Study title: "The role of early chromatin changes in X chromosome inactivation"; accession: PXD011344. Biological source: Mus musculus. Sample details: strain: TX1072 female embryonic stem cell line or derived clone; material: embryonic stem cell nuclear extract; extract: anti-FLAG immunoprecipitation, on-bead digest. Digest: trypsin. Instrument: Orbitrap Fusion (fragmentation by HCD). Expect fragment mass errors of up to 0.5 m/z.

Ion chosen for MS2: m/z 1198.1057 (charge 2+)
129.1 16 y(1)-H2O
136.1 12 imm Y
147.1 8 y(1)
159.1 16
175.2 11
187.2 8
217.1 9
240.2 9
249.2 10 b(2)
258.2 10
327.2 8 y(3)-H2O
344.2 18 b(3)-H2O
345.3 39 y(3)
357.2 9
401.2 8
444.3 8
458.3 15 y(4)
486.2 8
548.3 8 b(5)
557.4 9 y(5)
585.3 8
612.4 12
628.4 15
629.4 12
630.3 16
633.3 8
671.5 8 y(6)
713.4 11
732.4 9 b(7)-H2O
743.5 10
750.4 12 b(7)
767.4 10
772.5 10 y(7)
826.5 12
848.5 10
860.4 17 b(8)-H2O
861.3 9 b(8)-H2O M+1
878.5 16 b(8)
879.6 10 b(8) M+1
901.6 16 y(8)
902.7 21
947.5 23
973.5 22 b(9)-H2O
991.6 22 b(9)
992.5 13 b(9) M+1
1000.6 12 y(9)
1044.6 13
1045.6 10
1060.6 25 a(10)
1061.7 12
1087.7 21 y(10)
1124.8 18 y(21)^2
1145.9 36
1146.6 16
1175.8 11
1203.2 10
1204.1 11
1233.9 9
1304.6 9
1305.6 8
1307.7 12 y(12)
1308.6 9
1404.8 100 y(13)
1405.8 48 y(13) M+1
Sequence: FTIADSDQLPGYSVETNVLPTK
Match confidence: very high, 99%
Alternatives: -
Elemental formula: C107H167N25O37; Bonds covered: 16 of 21; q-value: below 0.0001; Organism: Mus musculus